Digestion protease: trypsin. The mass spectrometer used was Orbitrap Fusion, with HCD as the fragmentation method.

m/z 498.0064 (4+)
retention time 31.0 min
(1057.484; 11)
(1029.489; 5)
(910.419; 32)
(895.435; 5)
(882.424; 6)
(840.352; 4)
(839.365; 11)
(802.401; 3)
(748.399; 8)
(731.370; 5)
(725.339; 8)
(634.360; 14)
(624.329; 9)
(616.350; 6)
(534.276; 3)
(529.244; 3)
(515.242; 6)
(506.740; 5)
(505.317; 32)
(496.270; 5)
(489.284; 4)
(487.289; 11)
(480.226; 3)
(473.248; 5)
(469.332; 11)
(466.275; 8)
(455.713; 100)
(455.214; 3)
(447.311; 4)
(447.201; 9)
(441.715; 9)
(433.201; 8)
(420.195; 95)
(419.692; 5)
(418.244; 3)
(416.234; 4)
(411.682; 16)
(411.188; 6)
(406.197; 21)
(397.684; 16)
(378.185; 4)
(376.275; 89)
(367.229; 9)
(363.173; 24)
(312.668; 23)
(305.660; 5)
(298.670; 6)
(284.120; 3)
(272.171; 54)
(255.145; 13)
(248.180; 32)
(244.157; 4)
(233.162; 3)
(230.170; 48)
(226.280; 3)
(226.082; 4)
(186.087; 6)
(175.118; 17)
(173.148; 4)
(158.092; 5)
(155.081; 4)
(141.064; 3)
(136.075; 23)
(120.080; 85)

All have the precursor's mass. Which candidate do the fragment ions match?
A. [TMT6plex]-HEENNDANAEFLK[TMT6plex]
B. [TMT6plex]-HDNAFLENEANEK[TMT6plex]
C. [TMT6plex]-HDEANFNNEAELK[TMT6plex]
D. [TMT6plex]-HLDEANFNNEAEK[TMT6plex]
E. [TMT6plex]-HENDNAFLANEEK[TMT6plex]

Option E.

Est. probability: 0.99
Peak labels: 120.08: imm. F, 158.09: NA-CO internal, 186.09: NA internal, 230.17: tag ion, 244.16: y2-H2O^2+, 305.66: b3^2+, 363.17: b4^2+, 367.23: b1, 376.28: y1, 411.19: b5-H2O^2+, 411.68: b5-NH3^2+, 420.20: b5^2+, 447.20: b6-NH3^2+, 455.71: b6^2+, 496.27: b2, 505.32: y2, 529.24: b7^2+, 616.35: y3-H2O, 624.33: y9-NH3^2+, 634.36: y3, 725.34: b4, 731.37: y4-NH3, 748.40: y4, 882.42: a6, 910.42: b6, 1029.49: a7, 1057.48: b7